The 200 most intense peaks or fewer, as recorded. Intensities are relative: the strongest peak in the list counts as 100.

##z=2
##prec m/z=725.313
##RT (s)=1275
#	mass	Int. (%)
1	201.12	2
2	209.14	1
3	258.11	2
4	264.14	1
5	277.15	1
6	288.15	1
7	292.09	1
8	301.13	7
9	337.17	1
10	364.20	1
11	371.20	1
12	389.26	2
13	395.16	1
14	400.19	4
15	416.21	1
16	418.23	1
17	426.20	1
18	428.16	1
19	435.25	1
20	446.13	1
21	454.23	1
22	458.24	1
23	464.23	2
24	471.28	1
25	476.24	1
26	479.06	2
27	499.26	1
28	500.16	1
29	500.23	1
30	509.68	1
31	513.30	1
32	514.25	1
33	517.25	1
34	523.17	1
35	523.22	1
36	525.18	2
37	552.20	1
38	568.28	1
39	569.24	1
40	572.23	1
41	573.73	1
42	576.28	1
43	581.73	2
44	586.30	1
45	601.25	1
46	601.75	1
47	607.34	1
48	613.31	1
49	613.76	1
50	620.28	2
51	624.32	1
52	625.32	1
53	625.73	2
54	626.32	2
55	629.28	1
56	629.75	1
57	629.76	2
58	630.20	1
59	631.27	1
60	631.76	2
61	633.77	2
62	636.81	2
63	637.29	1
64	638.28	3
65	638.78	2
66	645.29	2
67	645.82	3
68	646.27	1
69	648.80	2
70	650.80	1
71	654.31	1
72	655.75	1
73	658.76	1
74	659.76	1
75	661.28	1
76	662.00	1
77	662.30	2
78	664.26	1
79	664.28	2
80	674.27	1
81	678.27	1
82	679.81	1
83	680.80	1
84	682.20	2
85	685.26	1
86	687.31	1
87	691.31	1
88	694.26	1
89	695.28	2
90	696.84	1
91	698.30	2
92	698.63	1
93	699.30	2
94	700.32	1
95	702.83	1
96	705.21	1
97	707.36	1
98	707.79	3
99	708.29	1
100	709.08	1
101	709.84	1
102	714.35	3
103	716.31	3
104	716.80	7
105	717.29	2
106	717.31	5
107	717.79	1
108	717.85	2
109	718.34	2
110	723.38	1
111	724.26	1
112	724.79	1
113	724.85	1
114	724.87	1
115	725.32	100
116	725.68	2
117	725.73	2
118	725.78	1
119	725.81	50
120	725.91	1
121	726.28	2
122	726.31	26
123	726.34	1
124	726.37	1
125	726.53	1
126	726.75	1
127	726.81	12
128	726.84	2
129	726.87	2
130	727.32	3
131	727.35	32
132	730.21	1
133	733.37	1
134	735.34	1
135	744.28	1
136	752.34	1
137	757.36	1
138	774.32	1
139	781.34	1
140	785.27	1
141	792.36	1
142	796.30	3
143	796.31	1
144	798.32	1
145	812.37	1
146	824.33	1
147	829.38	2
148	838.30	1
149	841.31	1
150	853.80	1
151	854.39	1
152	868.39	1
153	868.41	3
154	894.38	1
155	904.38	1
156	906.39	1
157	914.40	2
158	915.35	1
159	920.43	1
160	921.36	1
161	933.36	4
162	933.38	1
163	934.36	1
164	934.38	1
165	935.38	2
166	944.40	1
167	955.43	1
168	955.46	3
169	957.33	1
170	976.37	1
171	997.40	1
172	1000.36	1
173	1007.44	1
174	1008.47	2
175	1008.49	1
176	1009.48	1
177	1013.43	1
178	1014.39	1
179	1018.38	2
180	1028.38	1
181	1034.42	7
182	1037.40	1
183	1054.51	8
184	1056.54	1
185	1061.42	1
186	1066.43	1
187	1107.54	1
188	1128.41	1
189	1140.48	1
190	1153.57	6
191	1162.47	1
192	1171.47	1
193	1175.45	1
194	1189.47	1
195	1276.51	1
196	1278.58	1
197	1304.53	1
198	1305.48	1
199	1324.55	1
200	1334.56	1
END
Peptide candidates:
#1 SSLQTHC[Carbamidomethyl]C[Carbamidomethyl]SQNK (confidence 99%)
PTMs: carbamidomethylation on C7 and carbamidomethylation on C8
Explained intensity: 11%
Source protein: Lysosomal protective protein (CTSA, P10619)
Termini: one end was not made by the enzyme
Identified fragments: 288.15 [b3] | 371.20 [y3-18] | 416.21 [b4] | 458.24 [y4-18] | 476.24 [y4] | 500.23 [b5-17] | 517.25 [b5] | 581.73 [y9^2+] | 626.32 [a6] | 629.28 [y10-18^2+] | 629.76 [y10-17^2+] | 637.29 [b6-17] | 638.28 [y10^2+] | 638.78 [y10^2+ M+1] | 654.31 [b6] | 716.31 [prec-18^2+] | 716.80 [prec-17^2+] | 717.31 [prec-17^2+ M+1] | 796.30 [y6] | 915.35 [y7-18] | 933.36 [y7] | 934.36 [y7 M+1] | 957.33 [b8-17] | 1034.42 [y8] | 1061.42 [b9] | 1162.47 [y9] | 1171.47 [b10-18] | 1189.47 [b10]

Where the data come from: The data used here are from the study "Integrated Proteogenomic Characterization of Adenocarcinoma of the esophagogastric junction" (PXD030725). Sampled organism(s): Homo sapiens. Sample conditions: material: esophagogastric junction tissue. The enzyme used for digestion was trypsin. MS used: autoflex.